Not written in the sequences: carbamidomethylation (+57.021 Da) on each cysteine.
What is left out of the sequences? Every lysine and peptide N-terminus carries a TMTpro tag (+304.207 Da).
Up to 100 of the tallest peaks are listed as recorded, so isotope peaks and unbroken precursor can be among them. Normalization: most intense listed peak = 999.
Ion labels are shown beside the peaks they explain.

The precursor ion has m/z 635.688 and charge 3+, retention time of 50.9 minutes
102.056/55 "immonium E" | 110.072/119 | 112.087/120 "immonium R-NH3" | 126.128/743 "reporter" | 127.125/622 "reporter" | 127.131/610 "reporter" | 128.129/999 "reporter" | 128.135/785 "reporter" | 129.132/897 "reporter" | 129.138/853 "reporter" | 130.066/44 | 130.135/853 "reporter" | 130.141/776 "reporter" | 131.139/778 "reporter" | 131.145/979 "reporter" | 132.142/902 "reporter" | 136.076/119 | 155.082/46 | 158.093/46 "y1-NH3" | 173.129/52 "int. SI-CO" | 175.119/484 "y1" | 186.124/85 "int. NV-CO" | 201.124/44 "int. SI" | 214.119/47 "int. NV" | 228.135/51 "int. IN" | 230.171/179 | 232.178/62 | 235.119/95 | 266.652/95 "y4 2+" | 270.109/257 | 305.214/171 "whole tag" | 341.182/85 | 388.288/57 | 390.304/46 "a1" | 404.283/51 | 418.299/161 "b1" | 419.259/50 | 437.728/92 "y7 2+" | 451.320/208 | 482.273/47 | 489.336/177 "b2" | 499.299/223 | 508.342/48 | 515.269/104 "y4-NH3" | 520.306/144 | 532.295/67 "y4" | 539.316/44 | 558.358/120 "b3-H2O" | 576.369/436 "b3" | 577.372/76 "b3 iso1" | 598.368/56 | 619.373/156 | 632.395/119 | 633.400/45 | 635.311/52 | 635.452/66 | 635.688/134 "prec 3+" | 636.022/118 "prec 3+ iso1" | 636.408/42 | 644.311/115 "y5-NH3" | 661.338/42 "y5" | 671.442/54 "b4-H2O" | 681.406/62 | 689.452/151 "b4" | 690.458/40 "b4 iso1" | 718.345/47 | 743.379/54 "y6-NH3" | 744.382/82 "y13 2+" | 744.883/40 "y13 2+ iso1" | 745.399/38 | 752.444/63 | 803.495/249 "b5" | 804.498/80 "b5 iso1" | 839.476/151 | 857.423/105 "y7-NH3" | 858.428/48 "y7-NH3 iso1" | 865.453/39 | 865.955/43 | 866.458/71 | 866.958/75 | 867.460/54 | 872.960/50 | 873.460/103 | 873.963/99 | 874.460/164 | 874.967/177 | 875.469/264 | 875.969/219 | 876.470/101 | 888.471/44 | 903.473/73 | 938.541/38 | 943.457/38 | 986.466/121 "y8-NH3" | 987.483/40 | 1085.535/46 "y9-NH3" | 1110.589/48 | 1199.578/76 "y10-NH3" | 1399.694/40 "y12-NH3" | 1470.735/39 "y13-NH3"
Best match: LASINVENVESNRR
Estimated confidence: 0.99
Also possible: none found
Modified residues: only the fixed ones
Explained intensity: 76%
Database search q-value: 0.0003
Source protein: Fructose-bisphosphate aldolase 6, cytosolic (FBA6, Q9SJQ9)
Protein positions: 40-53

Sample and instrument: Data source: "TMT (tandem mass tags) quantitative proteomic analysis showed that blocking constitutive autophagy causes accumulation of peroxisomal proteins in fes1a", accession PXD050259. The sample comes from Arabidopsis thaliana. The study asks how autophagy contributes to acquired thermotolerance in Arabidopsis lacking the HSP70 co-chaperone FES1a. atg7 and atg7 fes1a seedlings were heat-acclimated, exposed to lethal heat stress and allowed to recover for 24 h, with unstressed seedlings as controls, in three biological replicates. Proteomes were compared by TMT quantitative proteomics. Sample conditions: material: seedlings; medium: MS solid medium. Proteins were subjected to digestion with trypsin. Fragmentation was carried out by HCD, with Q Exactive HF as the instrument.